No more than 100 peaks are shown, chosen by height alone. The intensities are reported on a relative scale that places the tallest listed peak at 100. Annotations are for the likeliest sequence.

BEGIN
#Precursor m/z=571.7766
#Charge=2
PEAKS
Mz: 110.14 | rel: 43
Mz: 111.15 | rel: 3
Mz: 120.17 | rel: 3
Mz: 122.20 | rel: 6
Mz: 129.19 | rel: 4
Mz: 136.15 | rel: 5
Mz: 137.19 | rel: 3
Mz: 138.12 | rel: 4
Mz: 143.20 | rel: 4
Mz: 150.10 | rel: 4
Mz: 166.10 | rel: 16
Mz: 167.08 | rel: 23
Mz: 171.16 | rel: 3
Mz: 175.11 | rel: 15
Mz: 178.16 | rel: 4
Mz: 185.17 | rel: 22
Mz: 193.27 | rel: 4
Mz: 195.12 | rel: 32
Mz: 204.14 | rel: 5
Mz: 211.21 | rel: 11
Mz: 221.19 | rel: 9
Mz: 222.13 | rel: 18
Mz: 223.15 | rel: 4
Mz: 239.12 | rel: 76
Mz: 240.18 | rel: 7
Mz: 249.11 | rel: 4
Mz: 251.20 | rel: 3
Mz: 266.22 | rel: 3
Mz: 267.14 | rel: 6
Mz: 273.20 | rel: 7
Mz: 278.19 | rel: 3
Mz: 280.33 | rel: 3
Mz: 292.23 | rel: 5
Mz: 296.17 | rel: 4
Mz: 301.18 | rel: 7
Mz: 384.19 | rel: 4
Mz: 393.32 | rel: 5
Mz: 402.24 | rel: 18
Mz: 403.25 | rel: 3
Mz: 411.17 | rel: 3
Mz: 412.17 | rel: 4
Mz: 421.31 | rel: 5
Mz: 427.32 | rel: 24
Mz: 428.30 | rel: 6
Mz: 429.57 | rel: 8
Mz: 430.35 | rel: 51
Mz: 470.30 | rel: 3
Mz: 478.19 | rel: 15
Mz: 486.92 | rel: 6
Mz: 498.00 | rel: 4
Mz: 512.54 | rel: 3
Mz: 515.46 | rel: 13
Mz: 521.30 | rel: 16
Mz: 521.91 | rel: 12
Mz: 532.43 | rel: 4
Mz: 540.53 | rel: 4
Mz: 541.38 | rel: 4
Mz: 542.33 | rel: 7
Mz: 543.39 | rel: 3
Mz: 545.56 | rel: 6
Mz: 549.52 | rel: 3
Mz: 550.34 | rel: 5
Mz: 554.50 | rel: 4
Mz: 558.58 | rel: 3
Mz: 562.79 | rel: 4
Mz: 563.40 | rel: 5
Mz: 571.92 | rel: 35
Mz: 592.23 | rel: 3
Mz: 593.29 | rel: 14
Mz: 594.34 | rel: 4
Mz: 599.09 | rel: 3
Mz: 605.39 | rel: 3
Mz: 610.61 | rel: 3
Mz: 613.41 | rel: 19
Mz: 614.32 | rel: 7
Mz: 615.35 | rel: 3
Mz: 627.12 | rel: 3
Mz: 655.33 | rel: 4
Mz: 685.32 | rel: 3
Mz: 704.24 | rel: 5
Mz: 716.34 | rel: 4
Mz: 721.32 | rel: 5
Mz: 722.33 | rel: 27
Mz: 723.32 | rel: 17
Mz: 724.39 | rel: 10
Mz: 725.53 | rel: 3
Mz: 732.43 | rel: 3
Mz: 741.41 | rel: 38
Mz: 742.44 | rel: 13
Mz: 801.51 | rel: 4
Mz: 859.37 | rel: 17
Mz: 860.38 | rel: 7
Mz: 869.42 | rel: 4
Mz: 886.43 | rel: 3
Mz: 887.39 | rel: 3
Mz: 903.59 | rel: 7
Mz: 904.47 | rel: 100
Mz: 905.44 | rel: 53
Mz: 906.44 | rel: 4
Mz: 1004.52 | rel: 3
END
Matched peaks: 185.17 -> y1+ +R[Label:13C(6)15N(4)], 427.32 -> y3+ +IE, 542.33 -> y4+ +D, 613.41 -> y5+ +A, 741.41 -> y6+ +Q, 904.47 -> y7+ +Y, 521.30 -> y8++ +H, 239.12 -> b2+ +TH, 402.24 -> b3+ +Y, 716.34 -> b6+ +QAD, 167.08 -> y1-H2O+, 296.17 -> y2-H2O+, 886.43 -> y7-H2O+, 221.19 -> b2-H2O+, 222.13 -> b2-NH3+, 384.19 -> b3-H2O+, 211.21 -> a2+, 110.14 -> imm H, 136.15 -> imm Y, 403.25 -> b3+ M+1, 428.30 -> y3+ M+1, 543.39 -> y4+ M+1, 614.32 -> y5+ M+1, 742.44 -> y6+ M+1, 905.44 -> y7+ M+1
Peptide candidates: {"THYQADIER[Label:13C(6)15N(4)]": 0.99}
PTMs: a heavy SILAC label on R9
Formula: C42[13C]6H73N11[15N]4O17
Calculated monoisotopic mass: 1141.5392 Da
Mass error: -0.4 ppm
Matched intensity: 50%
Backbone bonds with an ion: 7 of 8
Protein: Fatty acid CoA ligase Acsl3 (ACSL3, O95573)
Organism: Homo sapiens
Measured neutral mass: 1141.539 Da
Order not shown by the fragments: I7-E8

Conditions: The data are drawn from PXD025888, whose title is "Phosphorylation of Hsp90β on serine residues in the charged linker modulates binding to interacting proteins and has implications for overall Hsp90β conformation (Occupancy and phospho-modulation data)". This one is from Homo sapiens. These spectra were measured on Orbitrap Fusion. Low-resolution MS/MS; allow 0.5 m/z on fragment masses.